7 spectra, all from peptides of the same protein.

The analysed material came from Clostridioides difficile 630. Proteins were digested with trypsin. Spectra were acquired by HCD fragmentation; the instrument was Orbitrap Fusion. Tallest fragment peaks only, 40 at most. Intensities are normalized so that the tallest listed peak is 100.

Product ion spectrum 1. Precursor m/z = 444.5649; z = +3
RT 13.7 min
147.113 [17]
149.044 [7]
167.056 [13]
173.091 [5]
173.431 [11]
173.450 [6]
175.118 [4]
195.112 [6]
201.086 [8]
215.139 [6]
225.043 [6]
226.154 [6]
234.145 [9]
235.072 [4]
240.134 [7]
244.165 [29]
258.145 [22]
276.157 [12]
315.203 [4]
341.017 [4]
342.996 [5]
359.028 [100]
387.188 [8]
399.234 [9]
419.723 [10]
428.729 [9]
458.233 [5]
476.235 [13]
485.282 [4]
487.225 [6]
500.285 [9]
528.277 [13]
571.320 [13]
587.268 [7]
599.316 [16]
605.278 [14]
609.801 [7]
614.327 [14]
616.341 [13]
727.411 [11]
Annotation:
m/z 147.113: y1 +K
m/z 276.157: y2 +E
m/z 476.235: y4 +AE
m/z 605.278: y5 +E
m/z 609.801: y10++
m/z 399.234: b3 +LER
m/z 528.277: b4 +E
m/z 599.316: b5 +A
m/z 727.411: b6 +K
m/z 428.729: b7++ +E
m/z 258.145: y2-H2O
m/z 387.188: y3-H2O
m/z 587.268: y5-H2O
m/z 419.723: b7-H2O++
m/z 215.139: a2
m/z 500.285: a4
m/z 571.320: a5
m/z 485.282: int. REAK
Potential peptides:
1. LEREAKEAEEK: 99%

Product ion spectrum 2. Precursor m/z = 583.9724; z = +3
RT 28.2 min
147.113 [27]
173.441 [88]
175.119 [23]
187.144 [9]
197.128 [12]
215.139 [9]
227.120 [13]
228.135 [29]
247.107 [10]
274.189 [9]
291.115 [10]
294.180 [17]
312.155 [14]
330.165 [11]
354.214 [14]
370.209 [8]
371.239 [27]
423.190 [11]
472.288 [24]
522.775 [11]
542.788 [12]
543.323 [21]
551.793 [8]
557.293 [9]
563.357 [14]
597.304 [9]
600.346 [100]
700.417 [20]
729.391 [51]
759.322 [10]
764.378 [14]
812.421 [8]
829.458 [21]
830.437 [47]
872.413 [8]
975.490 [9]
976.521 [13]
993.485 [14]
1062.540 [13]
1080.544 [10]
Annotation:
m/z 175.119: y1 +R
m/z 274.189: y2 +V
m/z 371.239: y3 +P
m/z 472.288: y4 +T
m/z 543.323: y5 +A
m/z 600.346: y6 +G
m/z 729.391: y7 +E
m/z 830.437: y8 +T
m/z 993.485: y9 +Y
m/z 1080.544: y10 +S
m/z 597.304: y11++ +L
m/z 228.135: b2 +VQ
m/z 557.293: b5 +IDT
m/z 354.214: y3-NH3
m/z 812.421: y8-H2O
m/z 975.490: y9-H2O
m/z 187.144: int. TL-CO
m/z 197.128: int. PV
m/z 215.139: int. TL
m/z 312.155: int. IDT-H2O
m/z 330.165: int. IDT
Potential peptides:
1. VQIDTLSYTEGATPVR: 99%

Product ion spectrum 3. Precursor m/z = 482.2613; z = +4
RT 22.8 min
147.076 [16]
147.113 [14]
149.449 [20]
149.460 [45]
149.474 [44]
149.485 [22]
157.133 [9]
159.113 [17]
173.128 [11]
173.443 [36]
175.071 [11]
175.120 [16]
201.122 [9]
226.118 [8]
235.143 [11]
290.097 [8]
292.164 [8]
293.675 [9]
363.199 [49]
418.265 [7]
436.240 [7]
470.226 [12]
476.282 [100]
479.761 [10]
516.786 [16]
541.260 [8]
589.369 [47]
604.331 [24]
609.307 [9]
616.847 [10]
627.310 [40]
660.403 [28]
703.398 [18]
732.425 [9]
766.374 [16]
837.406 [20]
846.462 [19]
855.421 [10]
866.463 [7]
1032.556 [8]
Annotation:
m/z 147.113: y1 +K
m/z 418.265: y4 +GTL
m/z 604.331: y6 +GE
m/z 732.425: y7 +K
m/z 846.462: y8 +N
m/z 1032.556: y10 +SV
m/z 516.786: y10++
m/z 616.847: y12++ +TV
m/z 175.071: b2 +SS
m/z 290.097: b3 +D
m/z 201.122: y4-NH3++
m/z 147.076: a2
Potential peptides:
1. SSDYKITVSVNKGEGTLK: 99%

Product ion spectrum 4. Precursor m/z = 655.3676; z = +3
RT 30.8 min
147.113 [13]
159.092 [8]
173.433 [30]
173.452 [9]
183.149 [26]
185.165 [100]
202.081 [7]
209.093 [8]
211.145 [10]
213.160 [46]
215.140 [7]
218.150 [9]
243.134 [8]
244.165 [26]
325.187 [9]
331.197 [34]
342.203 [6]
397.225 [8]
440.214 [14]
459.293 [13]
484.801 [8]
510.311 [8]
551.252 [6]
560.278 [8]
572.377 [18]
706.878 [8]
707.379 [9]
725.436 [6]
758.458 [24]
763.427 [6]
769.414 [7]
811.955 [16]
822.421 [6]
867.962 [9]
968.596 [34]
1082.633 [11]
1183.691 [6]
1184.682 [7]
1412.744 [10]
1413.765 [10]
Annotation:
m/z 147.113: y1 +K
m/z 244.165: y2 +P
m/z 331.197: y3 +S
m/z 459.293: y4 +K
m/z 572.377: y5 +L
m/z 758.458: y6 +W
m/z 968.596: y8 +PL
m/z 484.801: y8++
m/z 1082.633: y9 +N
m/z 1183.691: y10 +T
m/z 1412.744: y12 +ND
m/z 706.878: y12++
m/z 763.427: y13++ +L
m/z 811.955: y14++ +P
m/z 213.160: b2 +VI
m/z 342.203: b3 +E
m/z 867.962: y15-NH3++
m/z 185.165: a2
m/z 183.149: int. PL-CO
m/z 211.145: int. PL
m/z 215.140: int. IE-CO
m/z 243.134: int. IE
m/z 325.187: int. PLN
m/z 397.225: int. PLW
m/z 440.214: int. PLND
m/z 510.311: int. PLWL
m/z 725.436: int. PLWLKS
m/z 159.092: Imm-W
m/z 707.379: y12++ 13C
Potential peptides:
1. VIEPLNDTNPLWLKSPK: 99%

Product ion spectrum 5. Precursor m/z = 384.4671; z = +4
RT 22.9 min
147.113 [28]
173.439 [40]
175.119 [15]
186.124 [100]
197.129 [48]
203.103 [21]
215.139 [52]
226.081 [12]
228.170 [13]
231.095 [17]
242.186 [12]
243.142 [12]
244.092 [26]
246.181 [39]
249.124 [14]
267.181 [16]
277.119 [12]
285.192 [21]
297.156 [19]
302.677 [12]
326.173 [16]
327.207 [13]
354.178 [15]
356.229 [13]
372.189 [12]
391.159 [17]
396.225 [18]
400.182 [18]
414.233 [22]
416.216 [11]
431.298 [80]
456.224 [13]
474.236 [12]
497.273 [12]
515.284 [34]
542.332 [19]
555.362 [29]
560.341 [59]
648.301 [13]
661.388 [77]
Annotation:
m/z 147.113: y1 +K
m/z 246.181: y2 +V
m/z 431.298: y4 +GK
m/z 560.341: y5 +E
m/z 661.388: y6 +T
m/z 242.186: b2 +LK
m/z 356.229: b3 +N
m/z 243.142: b4++ +E
m/z 228.170: y2-H2O
m/z 542.332: y5-H2O
m/z 372.189: b6-H2O++
m/z 285.192: int. GKV
m/z 391.159: int. NEF
m/z 414.233: int. EGKV
m/z 416.216: int. TEGK
Potential peptides:
1. LKNEFELTEGKVK: 99%

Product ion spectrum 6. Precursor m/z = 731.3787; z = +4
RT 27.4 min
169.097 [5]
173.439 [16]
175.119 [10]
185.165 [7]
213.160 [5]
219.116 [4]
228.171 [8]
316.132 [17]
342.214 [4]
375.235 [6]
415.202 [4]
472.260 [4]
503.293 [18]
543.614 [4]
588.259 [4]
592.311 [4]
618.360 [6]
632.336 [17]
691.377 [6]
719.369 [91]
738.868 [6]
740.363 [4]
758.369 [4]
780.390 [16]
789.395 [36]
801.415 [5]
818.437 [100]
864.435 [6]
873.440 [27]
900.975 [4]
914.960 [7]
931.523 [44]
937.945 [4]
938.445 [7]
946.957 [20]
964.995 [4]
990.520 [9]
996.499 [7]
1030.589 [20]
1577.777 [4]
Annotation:
m/z 175.119: y1 +R
m/z 375.235: y3 +SI
m/z 503.293: y4 +Q
m/z 632.336: y5 +E
m/z 719.369: y6 +S
m/z 818.437: y7 +V
m/z 931.523: y8 +L
m/z 1030.589: y9 +V
m/z 228.171: b2 +VK
m/z 342.214: b3 +N
m/z 592.311: b5 +YS
m/z 691.377: b6 +V
m/z 990.520: b9 +EGL
m/z 738.868: b13++
m/z 1577.777: b14 +T
m/z 789.395: b14++
m/z 873.440: b16++ +PA
m/z 946.957: b17++ +M(ox)
m/z 996.499: b18++ +V
m/z 801.415: y7-NH3
m/z 780.390: b14-H2O++
m/z 864.435: b16-H2O++
m/z 937.945: b17-H2O++
m/z 938.445: b17-NH3++
m/z 169.097: int. PA
m/z 185.165: int. VL-CO
m/z 213.160: int. VL
m/z 316.132: int. PAM(ox)
m/z 415.202: int. PAM(ox)V
Potential peptides:
1. VKNYSVEGLKNEDTPAM(ox)VLVSEQSIR: 99%

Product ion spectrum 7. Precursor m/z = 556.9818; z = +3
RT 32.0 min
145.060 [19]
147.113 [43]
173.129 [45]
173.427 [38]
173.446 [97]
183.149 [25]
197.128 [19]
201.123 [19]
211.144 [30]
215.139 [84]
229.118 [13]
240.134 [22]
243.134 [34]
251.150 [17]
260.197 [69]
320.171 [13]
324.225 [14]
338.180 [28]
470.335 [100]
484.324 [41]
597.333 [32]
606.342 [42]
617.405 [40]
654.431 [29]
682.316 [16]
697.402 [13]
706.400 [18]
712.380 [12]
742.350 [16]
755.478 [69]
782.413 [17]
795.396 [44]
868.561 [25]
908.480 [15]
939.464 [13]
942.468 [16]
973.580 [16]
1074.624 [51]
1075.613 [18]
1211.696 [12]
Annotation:
m/z 147.113: y1 +K
m/z 260.197: y2 +I
m/z 470.335: y4 +PI
m/z 617.405: y5 +F
m/z 973.580: y8 +ENI
m/z 1074.624: y9 +T
m/z 1211.696: y10 +H
m/z 606.342: y10++
m/z 706.400: y12++ +SI
m/z 145.060: b2 +GS
m/z 939.464: b9
m/z 597.333: y10-H2O++
m/z 697.402: y12-H2O++
m/z 240.134: b3-H2O
m/z 320.171: int. SIH-H2O
m/z 338.180: int. SIH
Potential peptides:
1. GSISIHTENIFPIIK: 99%

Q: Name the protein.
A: Heat shock protein 90 (Heat shock protein HtpG)(High temperature protein G) (htpG, Q18D10).

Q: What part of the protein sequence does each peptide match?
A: GSISIHTENIFPIIK (6-20), SSDYKITVSVNKGEGTLK (59-76), VQIDTLSYTEGATPVR (136-151), LEREAKEAEEK (215-225), VIEPLNDTNPLWLKSPK (242-258), LKNEFELTEGKVK (302-314), VKNYSVEGLKNEDTPAMVLVSEQSIR (532-557).

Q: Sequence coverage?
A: 116 out of 645 residues (18%).